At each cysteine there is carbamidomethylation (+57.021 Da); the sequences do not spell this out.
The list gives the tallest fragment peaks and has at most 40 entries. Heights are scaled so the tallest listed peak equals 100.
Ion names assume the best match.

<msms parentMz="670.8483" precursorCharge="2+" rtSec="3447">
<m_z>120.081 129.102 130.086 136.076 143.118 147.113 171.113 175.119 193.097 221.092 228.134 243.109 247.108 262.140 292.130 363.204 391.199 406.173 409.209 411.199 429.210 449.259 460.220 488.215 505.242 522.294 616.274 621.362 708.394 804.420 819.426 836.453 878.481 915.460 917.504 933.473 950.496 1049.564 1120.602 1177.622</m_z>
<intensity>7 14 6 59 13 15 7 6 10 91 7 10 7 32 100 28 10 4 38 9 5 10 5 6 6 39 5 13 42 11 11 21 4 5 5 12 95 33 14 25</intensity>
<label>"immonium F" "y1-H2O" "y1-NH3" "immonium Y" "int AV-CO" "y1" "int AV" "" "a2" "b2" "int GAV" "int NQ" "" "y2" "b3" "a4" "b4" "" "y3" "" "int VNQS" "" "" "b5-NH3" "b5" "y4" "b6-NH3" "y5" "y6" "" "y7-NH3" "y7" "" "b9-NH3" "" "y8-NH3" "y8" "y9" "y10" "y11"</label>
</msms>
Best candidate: YGAVNQSVLFDK
Confidence in the match: 0.99
Formula: C61H93N15O19 | Error: +3.6 ppm | Order not shown by the fragments: none

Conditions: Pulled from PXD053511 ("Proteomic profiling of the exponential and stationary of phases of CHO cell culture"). Origin (species): Cricetulus griseus. The sample: strain: CHO-K1GS (non-antibody producing); material: cell pellet; medium: CD FortiCHO with 4 mM L-glutamine; treatment: cycloheximide before harvest; dose: 100 µg/ml for 5 min; time: 96 h (exponential phase). Digestion was done with trypsin. MS instrument: Orbitrap Eclipse | fragmentation: HCD.